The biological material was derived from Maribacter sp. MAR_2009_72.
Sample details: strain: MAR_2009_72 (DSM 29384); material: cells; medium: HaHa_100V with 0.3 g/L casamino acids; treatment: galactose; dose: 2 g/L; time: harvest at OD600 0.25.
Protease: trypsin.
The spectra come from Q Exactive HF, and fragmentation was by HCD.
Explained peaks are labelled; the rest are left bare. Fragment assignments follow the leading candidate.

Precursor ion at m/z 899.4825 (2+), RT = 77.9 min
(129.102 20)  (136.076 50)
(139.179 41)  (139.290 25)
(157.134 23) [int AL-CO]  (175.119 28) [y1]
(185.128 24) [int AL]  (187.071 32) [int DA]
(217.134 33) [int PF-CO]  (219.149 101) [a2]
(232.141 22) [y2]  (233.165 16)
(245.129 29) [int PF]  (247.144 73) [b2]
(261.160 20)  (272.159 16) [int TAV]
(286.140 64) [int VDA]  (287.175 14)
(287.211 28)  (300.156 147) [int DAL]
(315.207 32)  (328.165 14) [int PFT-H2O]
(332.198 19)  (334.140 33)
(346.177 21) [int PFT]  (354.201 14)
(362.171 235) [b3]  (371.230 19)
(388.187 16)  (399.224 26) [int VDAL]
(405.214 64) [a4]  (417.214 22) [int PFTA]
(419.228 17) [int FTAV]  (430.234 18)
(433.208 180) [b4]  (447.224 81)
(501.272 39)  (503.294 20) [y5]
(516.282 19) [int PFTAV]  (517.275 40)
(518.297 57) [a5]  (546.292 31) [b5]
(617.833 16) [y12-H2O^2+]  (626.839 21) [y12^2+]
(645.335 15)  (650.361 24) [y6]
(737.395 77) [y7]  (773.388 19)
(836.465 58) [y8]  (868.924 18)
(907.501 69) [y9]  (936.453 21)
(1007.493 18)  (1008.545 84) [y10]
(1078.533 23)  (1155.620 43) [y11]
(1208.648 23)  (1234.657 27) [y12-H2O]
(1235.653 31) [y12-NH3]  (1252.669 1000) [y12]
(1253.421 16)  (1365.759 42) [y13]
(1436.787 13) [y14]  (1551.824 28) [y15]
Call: FVDALPFTAVSFTAVGR
Reliability: 99%
PTMs: none
Calculated mass: 1796.9461 Da
Mass error: +2.4 ppm
Share of listed intensity explained: 81%
Stretches of unproven order: F1-V2, T13-V15